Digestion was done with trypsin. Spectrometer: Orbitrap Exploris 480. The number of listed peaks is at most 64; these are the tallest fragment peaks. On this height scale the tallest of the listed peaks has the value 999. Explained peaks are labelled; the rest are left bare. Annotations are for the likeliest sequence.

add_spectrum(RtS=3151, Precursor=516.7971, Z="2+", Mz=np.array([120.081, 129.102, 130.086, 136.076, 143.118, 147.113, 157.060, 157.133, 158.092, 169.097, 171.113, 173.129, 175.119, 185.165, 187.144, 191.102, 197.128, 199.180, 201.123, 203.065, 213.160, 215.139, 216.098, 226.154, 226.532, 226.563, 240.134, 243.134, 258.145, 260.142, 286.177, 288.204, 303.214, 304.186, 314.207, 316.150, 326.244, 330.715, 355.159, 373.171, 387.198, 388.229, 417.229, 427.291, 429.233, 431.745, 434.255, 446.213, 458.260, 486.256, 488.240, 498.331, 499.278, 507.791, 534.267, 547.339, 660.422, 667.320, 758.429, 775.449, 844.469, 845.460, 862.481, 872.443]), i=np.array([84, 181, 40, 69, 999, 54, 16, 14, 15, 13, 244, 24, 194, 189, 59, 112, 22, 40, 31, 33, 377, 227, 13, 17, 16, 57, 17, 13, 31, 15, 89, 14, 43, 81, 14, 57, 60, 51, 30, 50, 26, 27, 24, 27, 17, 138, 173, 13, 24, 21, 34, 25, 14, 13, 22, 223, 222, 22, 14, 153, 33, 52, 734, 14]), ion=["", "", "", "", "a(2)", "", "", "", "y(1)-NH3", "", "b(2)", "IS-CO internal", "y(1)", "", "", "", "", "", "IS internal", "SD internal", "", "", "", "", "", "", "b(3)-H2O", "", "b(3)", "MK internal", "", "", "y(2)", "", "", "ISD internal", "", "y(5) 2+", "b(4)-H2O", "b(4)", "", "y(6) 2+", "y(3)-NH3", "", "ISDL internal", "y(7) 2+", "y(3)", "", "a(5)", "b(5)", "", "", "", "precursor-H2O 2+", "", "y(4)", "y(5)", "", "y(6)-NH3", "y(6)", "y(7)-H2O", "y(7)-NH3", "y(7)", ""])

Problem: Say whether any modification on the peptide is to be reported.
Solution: No, none.

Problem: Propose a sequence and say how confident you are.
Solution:
  GISDLIMKR [99%]

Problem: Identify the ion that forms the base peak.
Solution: That's a(2) at m/z 143.118, in other words the first 2 residues (GI), charge 1+, minus CO.

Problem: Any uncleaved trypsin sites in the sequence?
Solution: Cleavage did not occur after K8; the total is 1.

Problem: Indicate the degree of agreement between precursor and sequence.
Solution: The calculated m/z comes out at 516.7972, for an error of -0.1 ppm.